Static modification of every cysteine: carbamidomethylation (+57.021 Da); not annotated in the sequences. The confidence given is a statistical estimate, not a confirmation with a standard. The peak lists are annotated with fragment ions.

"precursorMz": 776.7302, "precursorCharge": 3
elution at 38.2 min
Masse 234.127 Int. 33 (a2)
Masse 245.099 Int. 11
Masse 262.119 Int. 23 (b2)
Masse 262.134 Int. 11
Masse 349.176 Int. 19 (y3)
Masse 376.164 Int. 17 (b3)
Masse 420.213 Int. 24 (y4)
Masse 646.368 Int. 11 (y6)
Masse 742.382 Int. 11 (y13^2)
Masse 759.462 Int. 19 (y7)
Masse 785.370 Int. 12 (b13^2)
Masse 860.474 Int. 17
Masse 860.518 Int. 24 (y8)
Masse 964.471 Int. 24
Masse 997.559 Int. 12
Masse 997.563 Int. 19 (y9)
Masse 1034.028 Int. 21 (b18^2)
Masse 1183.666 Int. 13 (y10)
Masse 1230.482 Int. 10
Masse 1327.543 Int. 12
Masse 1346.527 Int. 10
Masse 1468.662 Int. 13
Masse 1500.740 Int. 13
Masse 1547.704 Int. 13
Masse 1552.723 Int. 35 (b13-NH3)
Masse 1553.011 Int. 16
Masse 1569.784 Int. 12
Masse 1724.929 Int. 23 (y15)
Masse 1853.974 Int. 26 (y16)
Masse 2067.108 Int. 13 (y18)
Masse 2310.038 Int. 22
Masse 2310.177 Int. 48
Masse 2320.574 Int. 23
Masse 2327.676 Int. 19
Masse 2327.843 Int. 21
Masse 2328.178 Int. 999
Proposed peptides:
  NFNVEKINGEWHTIILASDK | 0.99
Modifications: none
Chemical formula: C105H162N28O32
Calculated monoisotopic mass: 2327.1910 Da
Backbone bonds with an ion: 13 of 19
Measured neutral mass: 2327.169 Da

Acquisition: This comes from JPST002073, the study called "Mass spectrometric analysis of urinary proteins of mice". The sample is from Mus musculus. Recorded for this sample: material: urine. Digestion was done with trypsin. Measurements were performed with TripleTOF 5600 as the instrument.